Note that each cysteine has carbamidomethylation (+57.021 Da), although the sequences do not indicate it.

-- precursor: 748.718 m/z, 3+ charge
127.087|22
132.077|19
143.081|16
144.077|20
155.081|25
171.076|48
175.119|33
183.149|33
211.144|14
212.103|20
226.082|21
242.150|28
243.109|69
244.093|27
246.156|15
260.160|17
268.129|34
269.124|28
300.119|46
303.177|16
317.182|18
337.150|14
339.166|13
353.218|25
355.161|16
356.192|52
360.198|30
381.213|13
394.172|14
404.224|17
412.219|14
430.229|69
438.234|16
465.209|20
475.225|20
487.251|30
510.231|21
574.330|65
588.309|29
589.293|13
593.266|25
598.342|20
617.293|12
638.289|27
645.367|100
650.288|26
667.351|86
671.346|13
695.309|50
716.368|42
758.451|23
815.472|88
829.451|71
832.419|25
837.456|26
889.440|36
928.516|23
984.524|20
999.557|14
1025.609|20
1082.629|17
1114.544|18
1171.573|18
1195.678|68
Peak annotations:
ion	m/z
y7	829.451
b2	243.109
b3	356.192
y6	716.368
y1	175.119
y3	360.198
y5	588.309
y8	928.516
b2-NH3	226.082
y4	475.225
b11-NH3	1114.544
y2	246.156
y9	999.557
b3-NH3	339.166
Top candidate: NQIITSTTSNANAVLQIDNAR
Match probability: 90%
Modified residues: none
Chemical formula: C92H158N30O35
Explained intensity: 23%
Bond coverage: 11 of 20
From protein: Keratin, type I cytoskeletal 25 (Krt25, Q8VCW2)
Location: 138-158
Precursor neutral mass: 2243.132 Da
Residues the ladder does not order: N1-Q2, I4-N12

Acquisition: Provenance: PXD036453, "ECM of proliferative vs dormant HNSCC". The study covers Homo sapiens and Mus musculus. The sample: strain: HEp3; material: tumor xenograft; health: head and neck squamous cell carcinoma; tumor state: dormant; extract: decellularized ECM-enriched insoluble fraction. Digest: trypsin. Mass spectrometer used: LTQ Orbitrap Velos.